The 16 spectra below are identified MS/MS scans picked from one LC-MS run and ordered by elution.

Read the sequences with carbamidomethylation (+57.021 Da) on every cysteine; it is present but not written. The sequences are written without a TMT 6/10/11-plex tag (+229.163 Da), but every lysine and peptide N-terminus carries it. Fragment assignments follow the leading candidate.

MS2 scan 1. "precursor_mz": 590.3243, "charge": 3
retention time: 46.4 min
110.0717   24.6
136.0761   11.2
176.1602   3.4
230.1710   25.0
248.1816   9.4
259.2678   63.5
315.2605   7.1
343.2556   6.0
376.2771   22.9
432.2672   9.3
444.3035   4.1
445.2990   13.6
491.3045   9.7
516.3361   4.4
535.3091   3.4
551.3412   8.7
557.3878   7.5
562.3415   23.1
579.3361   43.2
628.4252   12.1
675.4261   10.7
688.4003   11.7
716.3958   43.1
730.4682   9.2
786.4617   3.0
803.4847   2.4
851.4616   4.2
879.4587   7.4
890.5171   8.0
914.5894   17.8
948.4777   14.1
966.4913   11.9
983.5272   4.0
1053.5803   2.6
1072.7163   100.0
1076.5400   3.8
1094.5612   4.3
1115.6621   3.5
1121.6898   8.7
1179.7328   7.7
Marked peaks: 376.2771 is y(1) | 491.3045 is y(2) | 562.3415 is y(3) | 675.4261 is y(4) | 803.4847 is y(5) | 890.5171 is y(6) | 1053.5803 is y(7) | 432.2672 is b(2) | 579.3361 is b(3) | 716.3958 is b(4) | 879.4587 is b(5) | 966.4913 is b(6) | 786.4617 is y(5)-NH3 | 948.4777 is b(6)-H2O | 1076.5400 is b(7)-H2O | 551.3412 is a(3) | 688.4003 is a(4) | 851.4616 is a(5) | 110.0717 is imm(H) | 136.0761 is imm(Y) | 230.1710 is tag ion
Rank 1: TTFHYSQIADK
Posterior probability: 0.99
Elemental formula: C75[13C]8H127N17[15N]2O23
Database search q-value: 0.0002
Protein's organism: Bacillus subtilis
Neutral mass: 1767.951 Da

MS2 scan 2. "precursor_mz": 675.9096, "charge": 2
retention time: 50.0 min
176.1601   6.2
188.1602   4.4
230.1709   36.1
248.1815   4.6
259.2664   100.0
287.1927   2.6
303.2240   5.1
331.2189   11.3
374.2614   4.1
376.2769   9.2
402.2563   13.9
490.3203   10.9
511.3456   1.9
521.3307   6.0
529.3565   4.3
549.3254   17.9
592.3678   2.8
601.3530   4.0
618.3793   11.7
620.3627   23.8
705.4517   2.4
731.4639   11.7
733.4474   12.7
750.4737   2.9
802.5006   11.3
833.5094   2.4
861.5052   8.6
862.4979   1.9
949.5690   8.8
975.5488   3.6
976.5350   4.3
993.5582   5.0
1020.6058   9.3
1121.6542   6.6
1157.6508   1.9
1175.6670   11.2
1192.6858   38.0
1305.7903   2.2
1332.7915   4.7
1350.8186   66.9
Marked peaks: 376.2769 is y(1) | 490.3203 is y(2) | 618.3793 is y(3) | 731.4639 is y(4) | 802.5006 is y(5) | 949.5690 is y(6) | 1020.6058 is y(7) | 331.2189 is b(1) | 402.2563 is b(2) | 549.3254 is b(3) | 620.3627 is b(4) | 733.4474 is b(5) | 861.5052 is b(6) | 975.5488 is b(7) | 601.3530 is y(3)-NH3 | 303.2240 is a(1) | 374.2614 is a(2) | 521.3307 is a(3) | 592.3678 is a(4) | 705.4517 is a(5) | 833.5094 is a(6) | 1350.8186 is precursor | 230.1709 is tag ion
Rank 1: TAFALQNK
Posterior probability: 0.99
Elemental formula: C56[13C]8H105N13[15N]2O16
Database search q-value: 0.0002
Protein's organism: Bacillus subtilis
Neutral mass: 1349.805 Da

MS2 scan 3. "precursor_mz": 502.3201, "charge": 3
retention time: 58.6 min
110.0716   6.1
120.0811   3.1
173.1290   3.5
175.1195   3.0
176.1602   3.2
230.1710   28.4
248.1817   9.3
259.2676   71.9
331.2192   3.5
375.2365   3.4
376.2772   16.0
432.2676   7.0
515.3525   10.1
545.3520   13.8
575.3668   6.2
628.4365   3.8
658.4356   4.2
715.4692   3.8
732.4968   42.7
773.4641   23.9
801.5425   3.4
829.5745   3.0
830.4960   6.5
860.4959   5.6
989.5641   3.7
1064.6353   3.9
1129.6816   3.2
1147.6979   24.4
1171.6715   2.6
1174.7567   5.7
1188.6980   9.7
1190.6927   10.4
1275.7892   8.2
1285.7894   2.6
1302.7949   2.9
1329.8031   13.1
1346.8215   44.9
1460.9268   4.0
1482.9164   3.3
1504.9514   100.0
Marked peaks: 376.2772 is y(1) | 732.4968 is y(4) | 331.2192 is b(1) | 432.2676 is b(2) | 545.3520 is b(3) | 658.4356 is b(4) | 773.4641 is b(5) | 860.4959 is b(6) | 1129.6816 is b(8) | 515.3525 is y(2)-NH3 | 628.4365 is y(3)-NH3 | 715.4692 is y(4)-NH3 | 830.4960 is y(5)-NH3 | 1504.9514 is precursor | 230.1710 is tag ion
Rank 1: TTLLDSIRK
Posterior probability: 0.99
Elemental formula: C61[13C]8H123N15[15N]2O19
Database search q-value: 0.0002
Protein's organism: Bacillus subtilis
Neutral mass: 1503.938 Da

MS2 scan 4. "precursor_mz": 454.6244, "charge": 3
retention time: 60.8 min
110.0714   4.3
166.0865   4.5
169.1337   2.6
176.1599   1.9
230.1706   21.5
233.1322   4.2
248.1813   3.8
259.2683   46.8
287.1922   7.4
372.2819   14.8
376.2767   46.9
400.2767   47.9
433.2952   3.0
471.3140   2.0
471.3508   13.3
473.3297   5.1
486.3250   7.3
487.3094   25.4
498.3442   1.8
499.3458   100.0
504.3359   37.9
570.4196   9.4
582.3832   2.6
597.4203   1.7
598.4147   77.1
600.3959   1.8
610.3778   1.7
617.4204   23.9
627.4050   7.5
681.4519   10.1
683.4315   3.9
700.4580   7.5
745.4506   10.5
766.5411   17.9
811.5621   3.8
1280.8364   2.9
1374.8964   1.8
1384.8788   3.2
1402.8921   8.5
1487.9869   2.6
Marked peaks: 376.2767 is y(1) | 504.3359 is y(2) | 617.4204 is y(3) | 287.1922 is b(1) | 400.2767 is b(2) | 499.3458 is b(3) | 598.4147 is b(4) | 745.4506 is b(5) | 486.3250 is y(2)-H2O | 487.3094 is y(2)-NH3 | 600.3959 is y(3)-NH3 | 700.4580 is y(4)-CH4SO | 681.4519 is b(5)-CH4SO | 372.2819 is a(2) | 471.3508 is a(3) | 570.4196 is a(4) | 433.2952 is precursor-CH4SO 3+ | 230.1706 is tag ion
Rank 1: GIVVM(ox)LQK
Posterior probability: 0.99
Elemental formula: C56[13C]8H114N12[15N]2O15S
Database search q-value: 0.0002
Protein's organism: Bacillus subtilis
Neutral mass: 1360.851 Da

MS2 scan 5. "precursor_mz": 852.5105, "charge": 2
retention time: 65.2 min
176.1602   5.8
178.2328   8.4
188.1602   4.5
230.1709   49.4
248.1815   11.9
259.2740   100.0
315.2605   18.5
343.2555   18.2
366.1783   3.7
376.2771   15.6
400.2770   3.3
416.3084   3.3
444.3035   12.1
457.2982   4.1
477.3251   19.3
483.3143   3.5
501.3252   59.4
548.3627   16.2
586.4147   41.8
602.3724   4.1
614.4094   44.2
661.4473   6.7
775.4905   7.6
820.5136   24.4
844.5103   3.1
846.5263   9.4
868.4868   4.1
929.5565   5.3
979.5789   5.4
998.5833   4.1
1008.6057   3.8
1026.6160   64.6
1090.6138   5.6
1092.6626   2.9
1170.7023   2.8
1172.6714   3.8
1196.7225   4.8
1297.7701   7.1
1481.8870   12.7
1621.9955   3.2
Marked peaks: 376.2771 is y(1) | 477.3251 is y(2) | 548.3627 is y(3) | 661.4473 is y(4) | 775.4905 is y(5) | 846.5263 is y(6) | 1090.6138 is y(8) | 343.2555 is b(1) | 444.3035 is b(2) | 501.3252 is b(3) | 614.4094 is b(4) | 1026.6160 is y(8)-CH4SO | 1196.7225 is y(10)-CH4SO | 1297.7701 is y(11)-CH4SO | 483.3143 is b(3)-H2O | 979.5789 is b(8)-CH4SO | 1092.6626 is b(9)-CH4SO | 315.2605 is a(1) | 416.3084 is a(2) | 586.4147 is a(4) | 820.5136 is precursor-CH4SO 2+ | 230.1709 is tag ion
Rank 1: ITGIPM(ox)ANLATK
Posterior probability: 0.99
Elemental formula: C70[13C]8H136N16[15N]2O21S
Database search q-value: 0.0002
Protein's organism: Bacillus subtilis
Neutral mass: 1703.006 Da

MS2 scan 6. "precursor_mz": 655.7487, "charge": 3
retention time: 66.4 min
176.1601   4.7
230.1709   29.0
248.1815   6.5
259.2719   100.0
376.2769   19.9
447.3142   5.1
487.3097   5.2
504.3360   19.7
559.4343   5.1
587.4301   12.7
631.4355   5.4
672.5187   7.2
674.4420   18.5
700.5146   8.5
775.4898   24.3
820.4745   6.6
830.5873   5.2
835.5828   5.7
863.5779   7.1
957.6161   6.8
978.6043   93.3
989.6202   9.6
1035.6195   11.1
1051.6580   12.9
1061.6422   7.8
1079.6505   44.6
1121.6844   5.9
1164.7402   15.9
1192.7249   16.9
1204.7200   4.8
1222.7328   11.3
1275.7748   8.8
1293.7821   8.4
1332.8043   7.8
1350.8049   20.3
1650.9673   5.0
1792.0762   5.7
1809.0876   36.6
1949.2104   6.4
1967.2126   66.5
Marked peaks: 376.2769 is y(1) | 447.3142 is y(2) | 631.4355 is y(4) | 587.4301 is b(1) | 700.5146 is b(2) | 957.6161 is b(4) | 559.4343 is a(1) | 672.5187 is a(2) | 230.1709 is tag ion
Rank 1: KIEQYTIALAK
Posterior probability: 0.90
Elemental formula: C83[13C]12H160N17[15N]3O23
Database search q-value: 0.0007
Protein's organism: Bacillus subtilis
Neutral mass: 1964.224 Da
Further peaks fit a co-eluting peptide: KLYDTITGIQK, 3+, precursor 656.41. Ions: 504.3360 is y(2) | 674.4420 is y(4) | 775.4898 is y(5) | 863.5779 is b(3) | 978.6043 is b(4) | 989.6202 is y(7) | 1079.6505 is b(5) | 1293.7821 is b(7) | 1350.8049 is b(8)

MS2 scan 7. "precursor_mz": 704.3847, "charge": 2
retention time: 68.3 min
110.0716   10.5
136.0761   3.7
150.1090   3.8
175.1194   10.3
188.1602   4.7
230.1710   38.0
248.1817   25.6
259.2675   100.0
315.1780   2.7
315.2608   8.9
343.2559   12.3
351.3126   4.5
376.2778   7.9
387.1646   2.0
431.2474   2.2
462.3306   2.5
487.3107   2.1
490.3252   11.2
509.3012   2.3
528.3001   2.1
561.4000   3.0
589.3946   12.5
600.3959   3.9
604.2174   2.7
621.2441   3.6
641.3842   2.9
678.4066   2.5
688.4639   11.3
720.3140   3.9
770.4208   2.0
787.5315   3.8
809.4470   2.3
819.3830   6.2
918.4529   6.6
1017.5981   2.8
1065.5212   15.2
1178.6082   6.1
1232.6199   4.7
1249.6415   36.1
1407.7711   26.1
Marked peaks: 175.1194 is y(1) | 621.2441 is y(6) | 720.3140 is y(7) | 819.3830 is y(8) | 918.4529 is y(9) | 1065.5212 is y(10) | 343.2559 is b(1) | 490.3252 is b(2) | 589.3946 is b(3) | 688.4639 is b(4) | 787.5315 is b(5) | 387.1646 is y(4)-NH3 | 604.2174 is y(6)-NH3 | 315.2608 is a(1) | 462.3306 is a(2) | 561.4000 is a(3) | 1407.7711 is precursor | 230.1710 is tag ion
Rank 1: LFVVVGCGGDR
Posterior probability: 0.99
Elemental formula: C59[13C]4H103N16[15N]O17S
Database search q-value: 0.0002
Protein's organism: Bacillus subtilis
Neutral mass: 1406.755 Da

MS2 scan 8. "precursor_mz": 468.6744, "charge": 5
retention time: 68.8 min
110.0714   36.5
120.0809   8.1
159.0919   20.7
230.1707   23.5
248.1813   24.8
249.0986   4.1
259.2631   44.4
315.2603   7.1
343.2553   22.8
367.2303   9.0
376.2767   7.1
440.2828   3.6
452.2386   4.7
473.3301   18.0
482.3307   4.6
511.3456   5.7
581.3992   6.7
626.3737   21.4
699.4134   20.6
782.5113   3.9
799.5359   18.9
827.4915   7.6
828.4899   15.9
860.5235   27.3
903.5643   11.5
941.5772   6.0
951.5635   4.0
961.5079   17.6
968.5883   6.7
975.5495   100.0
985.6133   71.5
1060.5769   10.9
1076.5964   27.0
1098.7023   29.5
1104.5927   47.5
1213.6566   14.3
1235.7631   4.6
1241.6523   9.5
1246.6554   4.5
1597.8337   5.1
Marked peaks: 376.2767 is y(1) | 473.3301 is y(2) | 799.5359 is y(5) | 985.6133 is y(6) | 1098.7023 is y(7) | 1235.7631 is y(8) | 860.5235 is b(5) | 975.5495 is b(6) | 1104.5927 is b(7) | 1241.6523 is b(8) | 1597.8337 is b(11) | 782.5113 is y(5)-NH3 | 968.5883 is y(6)-NH3 | 482.3307 is b(2)-NH3 | 581.3992 is b(3)-NH3 | 1076.5964 is a(7) | 1213.6566 is a(8) | 110.0714 is imm(H) | 120.0809 is imm(F) | 159.0919 is imm(W) | 230.1707 is tag ion
Rank 1: RLVFDDEHIWGIRPK
Posterior probability: 0.99
Elemental formula: C103[13C]8H173N27[15N]2O26
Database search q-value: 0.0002
Protein's organism: Bacillus subtilis
Neutral mass: 2338.336 Da

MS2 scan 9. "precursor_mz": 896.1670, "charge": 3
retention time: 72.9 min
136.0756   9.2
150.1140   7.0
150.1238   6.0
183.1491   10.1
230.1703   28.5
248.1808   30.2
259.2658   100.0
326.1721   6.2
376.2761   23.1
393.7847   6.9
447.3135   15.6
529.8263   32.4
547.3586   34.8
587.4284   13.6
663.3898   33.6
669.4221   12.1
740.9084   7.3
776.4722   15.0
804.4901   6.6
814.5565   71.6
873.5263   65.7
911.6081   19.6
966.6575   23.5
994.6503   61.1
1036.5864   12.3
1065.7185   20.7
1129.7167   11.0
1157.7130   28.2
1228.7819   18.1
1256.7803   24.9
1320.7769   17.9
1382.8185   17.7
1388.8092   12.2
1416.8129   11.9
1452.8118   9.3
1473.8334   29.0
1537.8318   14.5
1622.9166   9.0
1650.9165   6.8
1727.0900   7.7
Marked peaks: 376.2761 is y(1) | 447.3135 is y(2) | 663.3898 is y(4) | 776.4722 is y(5) | 873.5263 is y(6) | 1036.5864 is y(7) | 587.4284 is b(1) | 814.5565 is b(3) | 911.6081 is b(4) | 529.8263 is b(5) 2+ | 1157.7130 is b(6) | 1320.7769 is b(7) | 740.9084 is b(8) 2+ | 1537.8318 is b(9) | 1650.9165 is b(10) | 994.6503 is b(5)-CH4SO | 1256.7803 is b(7)-CH4SO | 1416.8129 is b(8)-CH4SO | 1473.8334 is b(9)-CH4SO | 1129.7167 is a(6) | 1622.9166 is a(10) | 326.1721 is int(PID) | 136.0756 is imm(Y) | 230.1703 is tag ion
Rank 1: KLNPM(ox)VYCGLYPIDTAK
Posterior probability: 0.99
Elemental formula: C114[13C]12H203N24[15N]3O32S2
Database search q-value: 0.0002
Protein's organism: Bacillus subtilis
Neutral mass: 2685.479 Da

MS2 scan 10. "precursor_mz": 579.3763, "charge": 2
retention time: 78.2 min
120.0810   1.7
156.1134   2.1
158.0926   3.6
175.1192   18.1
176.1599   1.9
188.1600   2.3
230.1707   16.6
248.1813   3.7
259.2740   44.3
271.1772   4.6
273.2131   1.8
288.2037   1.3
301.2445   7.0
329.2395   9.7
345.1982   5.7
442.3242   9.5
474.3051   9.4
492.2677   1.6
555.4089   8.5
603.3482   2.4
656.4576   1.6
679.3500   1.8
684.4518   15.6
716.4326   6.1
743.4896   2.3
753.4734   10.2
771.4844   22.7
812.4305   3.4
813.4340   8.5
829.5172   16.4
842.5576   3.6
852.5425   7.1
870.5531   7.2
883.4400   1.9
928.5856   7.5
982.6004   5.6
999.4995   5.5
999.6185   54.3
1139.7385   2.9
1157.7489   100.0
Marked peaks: 175.1192 is y(1) | 288.2037 is y(2) | 474.3051 is y(4) | 603.3482 is y(5) | 716.4326 is y(6) | 829.5172 is y(7) | 329.2395 is b(1) | 442.3242 is b(2) | 555.4089 is b(3) | 684.4518 is b(4) | 771.4844 is b(5) | 870.5531 is b(6) | 158.0926 is y(1)-NH3 | 271.1772 is y(2)-NH3 | 753.4734 is b(5)-H2O | 852.5425 is b(6)-H2O | 301.2445 is a(1) | 656.4576 is a(4) | 743.4896 is a(5) | 842.5576 is a(6) | 1157.7489 is precursor | 230.1707 is tag ion
Rank 1: VLLESVLR
Posterior probability: 0.99
Elemental formula: C50[13C]4H97N12[15N]O14
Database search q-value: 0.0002
Protein's organism: Bacillus subtilis
Neutral mass: 1156.738 Da

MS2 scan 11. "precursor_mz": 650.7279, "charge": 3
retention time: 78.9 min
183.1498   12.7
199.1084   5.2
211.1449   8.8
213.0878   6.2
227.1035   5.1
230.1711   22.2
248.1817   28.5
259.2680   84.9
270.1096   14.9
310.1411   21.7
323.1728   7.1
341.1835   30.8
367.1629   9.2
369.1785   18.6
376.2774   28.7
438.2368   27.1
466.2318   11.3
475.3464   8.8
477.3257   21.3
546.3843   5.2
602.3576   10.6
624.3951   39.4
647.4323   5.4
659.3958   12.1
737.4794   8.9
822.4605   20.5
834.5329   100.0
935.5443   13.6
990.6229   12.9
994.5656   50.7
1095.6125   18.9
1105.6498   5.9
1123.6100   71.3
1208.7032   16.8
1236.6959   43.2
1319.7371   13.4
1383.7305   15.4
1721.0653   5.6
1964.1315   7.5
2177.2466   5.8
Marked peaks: 376.2774 is y(1) | 475.3464 is y(2) | 546.3843 is y(3) | 647.4323 is y(4) | 659.3958 is b(5) | 822.4605 is b(6) | 935.5443 is b(7) | 230.1711 is tag ion
Rank 1: GITSAYLPLSATAVK
Posterior probability: 0.90
Elemental formula: C84[13C]8H154N18[15N]2O25
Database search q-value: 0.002
Protein's organism: Bacillus subtilis
Neutral mass: 1949.162 Da

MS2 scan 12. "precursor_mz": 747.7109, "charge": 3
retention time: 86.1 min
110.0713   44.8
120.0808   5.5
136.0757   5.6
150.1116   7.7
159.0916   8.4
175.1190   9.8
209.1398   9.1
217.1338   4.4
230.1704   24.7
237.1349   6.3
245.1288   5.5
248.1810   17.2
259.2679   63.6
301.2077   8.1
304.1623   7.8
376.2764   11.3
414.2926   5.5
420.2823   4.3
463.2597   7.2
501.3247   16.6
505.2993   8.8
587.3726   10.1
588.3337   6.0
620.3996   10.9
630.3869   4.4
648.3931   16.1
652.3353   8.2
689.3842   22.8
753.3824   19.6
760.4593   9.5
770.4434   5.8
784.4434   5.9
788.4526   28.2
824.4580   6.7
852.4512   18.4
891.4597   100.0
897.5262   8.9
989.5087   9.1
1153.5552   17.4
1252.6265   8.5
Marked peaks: 175.1190 is y(1) | 304.1623 is y(2) | 891.4597 is y(7) | 1153.5552 is y(9) | 1252.6265 is y(10) | 301.2077 is b(1) | 505.2993 is b(3) | 652.3353 is b(4) | 753.3824 is b(5) | 852.4512 is b(6) | 989.5087 is b(7) | 588.3337 is b(4)-CH4SO | 689.3842 is b(5)-CH4SO | 788.4526 is b(6)-CH4SO | 420.2823 is a(2) | 824.4580 is a(6) | 209.1398 is int(VH-CO) | 217.1338 is int(PF-CO) | 237.1349 is int(VH) | 245.1288 is int(PF) | 110.0713 is imm(H) | 120.0808 is imm(F) | 230.1704 is tag ion
Rank 1: AFGM(ox)TVHVFDPFLTEER
Posterior probability: 0.99
Elemental formula: C100[13C]4H154N23[15N]O29S
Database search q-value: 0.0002
Protein's organism: Bacillus subtilis
Neutral mass: 2240.111 Da

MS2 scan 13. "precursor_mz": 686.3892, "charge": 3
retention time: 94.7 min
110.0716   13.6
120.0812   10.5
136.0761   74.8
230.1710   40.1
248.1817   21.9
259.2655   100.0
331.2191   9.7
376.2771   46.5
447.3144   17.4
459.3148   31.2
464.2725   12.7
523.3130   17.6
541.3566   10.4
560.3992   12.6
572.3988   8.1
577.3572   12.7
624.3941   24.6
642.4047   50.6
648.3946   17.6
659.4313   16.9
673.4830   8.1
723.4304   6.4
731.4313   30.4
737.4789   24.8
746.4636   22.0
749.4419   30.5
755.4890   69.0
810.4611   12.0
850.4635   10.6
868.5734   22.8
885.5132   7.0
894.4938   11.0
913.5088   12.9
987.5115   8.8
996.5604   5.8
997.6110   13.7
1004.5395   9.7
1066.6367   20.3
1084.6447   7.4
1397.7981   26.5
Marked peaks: 376.2771 is y(1) | 523.3130 is y(2) | 723.4304 is y(4) | 810.4611 is y(5) | 331.2191 is b(1) | 541.3566 is b(3) | 642.4047 is b(4) | 755.4890 is b(5) | 868.5734 is b(6) | 997.6110 is b(7) | 1084.6447 is b(8) | 459.3148 is y(2)-CH4SO | 572.3988 is y(3)-CH4SO | 659.4313 is y(4)-CH4SO | 746.4636 is y(5)-CH4SO | 996.5604 is y(7)-CH4SO | 624.3941 is b(4)-H2O | 737.4789 is b(5)-H2O | 1066.6367 is b(8)-H2O | 136.0761 is imm(Y) | 230.1710 is tag ion
Rank 1: TPLTIIESYSSLM(ox)K
Posterior probability: 0.99
Elemental formula: C87[13C]8H159N17[15N]2O28S
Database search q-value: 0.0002
Protein's organism: Bacillus subtilis
Neutral mass: 2056.146 Da

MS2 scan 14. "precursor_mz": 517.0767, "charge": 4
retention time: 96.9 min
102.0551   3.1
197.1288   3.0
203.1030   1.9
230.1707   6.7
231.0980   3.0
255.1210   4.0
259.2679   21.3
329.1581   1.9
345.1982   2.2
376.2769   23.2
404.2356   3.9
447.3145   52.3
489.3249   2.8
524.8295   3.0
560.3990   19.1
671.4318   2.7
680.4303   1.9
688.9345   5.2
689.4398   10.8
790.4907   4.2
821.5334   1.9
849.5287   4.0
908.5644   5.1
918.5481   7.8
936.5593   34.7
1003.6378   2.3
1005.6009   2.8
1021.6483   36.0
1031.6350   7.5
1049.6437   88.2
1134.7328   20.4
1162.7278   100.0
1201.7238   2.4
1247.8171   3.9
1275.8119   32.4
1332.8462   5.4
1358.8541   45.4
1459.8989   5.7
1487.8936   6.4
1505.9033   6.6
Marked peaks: 376.2769 is y(1) | 447.3145 is y(2) | 560.3990 is y(3) | 689.4398 is y(4) | 790.4907 is y(5) | 345.1982 is b(1) | 849.5287 is b(3) | 936.5593 is b(4) | 1049.6437 is b(5) | 1162.7278 is b(6) | 1275.8119 is b(7) | 688.9345 is b(8) 2+ | 1505.9033 is b(9) | 671.4318 is y(4)-H2O | 918.5481 is b(4)-H2O | 1031.6350 is b(5)-H2O | 1358.8541 is b(8)-H2O | 1487.8936 is b(9)-H2O | 821.5334 is a(3) | 908.5644 is a(4) | 1021.6483 is a(5) | 1134.7328 is a(6) | 1247.8171 is a(7) | 203.1030 is int(TE-CO) | 231.0980 is int(TE) | 102.0551 is imm(E) | 230.1707 is tag ion
Rank 1: DKFSLLLTEIAK
Posterior probability: 0.99
Elemental formula: C88[13C]12H168N17[15N]3O25
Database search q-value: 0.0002
Protein's organism: Bacillus subtilis
Neutral mass: 2064.278 Da

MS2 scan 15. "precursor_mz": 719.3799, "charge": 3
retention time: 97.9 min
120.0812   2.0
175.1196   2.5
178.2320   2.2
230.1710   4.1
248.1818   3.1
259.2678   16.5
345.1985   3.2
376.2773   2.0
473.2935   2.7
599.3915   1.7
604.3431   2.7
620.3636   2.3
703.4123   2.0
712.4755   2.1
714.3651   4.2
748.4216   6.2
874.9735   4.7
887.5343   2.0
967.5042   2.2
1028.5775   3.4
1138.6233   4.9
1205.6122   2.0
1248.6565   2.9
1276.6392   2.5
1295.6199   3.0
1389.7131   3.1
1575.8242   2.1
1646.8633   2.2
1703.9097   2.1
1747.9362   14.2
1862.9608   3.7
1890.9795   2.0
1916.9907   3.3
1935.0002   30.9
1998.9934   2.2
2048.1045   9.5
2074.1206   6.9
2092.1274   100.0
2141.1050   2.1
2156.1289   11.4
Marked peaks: 175.1196 is y(1) | 1295.6199 is y(10) | 473.2935 is b(3) | 620.3636 is b(4) | 748.4216 is b(5) | 2156.1289 is precursor | 120.0812 is imm(F) | 230.1710 is tag ion
Rank 1: GVSFQIPNEYGNFLWR
Posterior probability: 0.90
Elemental formula: C99[13C]4H147N24[15N]O26
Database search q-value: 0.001
Protein's organism: Bacillus subtilis
Neutral mass: 2155.118 Da

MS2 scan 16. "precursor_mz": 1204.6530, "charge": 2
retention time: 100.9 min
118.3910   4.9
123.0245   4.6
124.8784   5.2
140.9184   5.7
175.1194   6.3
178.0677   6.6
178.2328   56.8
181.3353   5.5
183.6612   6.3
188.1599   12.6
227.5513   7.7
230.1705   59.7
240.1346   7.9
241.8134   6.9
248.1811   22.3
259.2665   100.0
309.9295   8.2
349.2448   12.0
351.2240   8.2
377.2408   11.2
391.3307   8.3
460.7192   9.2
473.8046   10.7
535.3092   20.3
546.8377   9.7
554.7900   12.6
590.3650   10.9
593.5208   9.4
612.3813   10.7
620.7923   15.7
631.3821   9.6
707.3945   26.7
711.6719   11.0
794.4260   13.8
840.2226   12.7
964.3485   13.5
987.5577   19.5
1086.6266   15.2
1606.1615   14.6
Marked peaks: 175.1194 is y(1) | 987.5577 is y(10) | 1086.6266 is y(11) | 377.2408 is b(1) | 535.3092 is b(3) | 707.3945 is b(5) | 794.4260 is b(6) | 349.2448 is a(1) | 230.1705 is tag ion
Rank 1: FGTTASEASQLVGTLGNISGIR
Posterior probability: 0.90
Elemental formula: C101[13C]4H175N28[15N]O35
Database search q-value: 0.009
Protein's organism: Bacillus subtilis
Neutral mass: 2407.291 Da

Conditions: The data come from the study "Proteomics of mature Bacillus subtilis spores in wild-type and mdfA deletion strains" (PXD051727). Taxon: Bacillus subtilis PY79. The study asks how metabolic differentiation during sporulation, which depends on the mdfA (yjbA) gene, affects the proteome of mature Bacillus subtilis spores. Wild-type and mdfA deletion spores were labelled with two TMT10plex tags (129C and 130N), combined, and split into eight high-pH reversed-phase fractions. Experimental condition: strain: PY79; material: mature spores; extract: high pH reversed-phase peptide fraction; fraction: 7. The protease used was trypsin. The experiment used Orbitrap Fusion as its mass spectrometer.